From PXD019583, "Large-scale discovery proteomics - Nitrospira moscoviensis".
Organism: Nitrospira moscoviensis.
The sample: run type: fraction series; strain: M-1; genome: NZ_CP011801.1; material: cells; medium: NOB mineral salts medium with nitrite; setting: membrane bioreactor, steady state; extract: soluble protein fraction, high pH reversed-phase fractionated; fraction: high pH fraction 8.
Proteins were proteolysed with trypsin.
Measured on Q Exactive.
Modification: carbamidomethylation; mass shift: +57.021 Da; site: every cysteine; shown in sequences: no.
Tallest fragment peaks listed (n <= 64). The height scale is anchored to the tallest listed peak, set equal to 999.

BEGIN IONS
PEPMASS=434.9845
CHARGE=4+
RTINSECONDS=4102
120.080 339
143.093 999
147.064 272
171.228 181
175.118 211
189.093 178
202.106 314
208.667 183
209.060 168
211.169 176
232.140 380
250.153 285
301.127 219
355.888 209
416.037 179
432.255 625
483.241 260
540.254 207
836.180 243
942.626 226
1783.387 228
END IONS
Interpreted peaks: {"175.12": "y1 +R", "232.14": "y2 +G", "432.26": "y4 +SL", "540.25": "b8^2+"}
Putative IDs: {"IYHWIDHNILSLGR": 0.90}
Formula: C81H121N23O20; Monoisotopic mass: 1735.9158 Da; Explained intensity: 23%; Backbone bonds with an ion: 4 of 13; Species: Nitrospira moscoviensis; Neutral mass: 1735.909 Da; Stretches of unproven order: I1-N8, S11-L12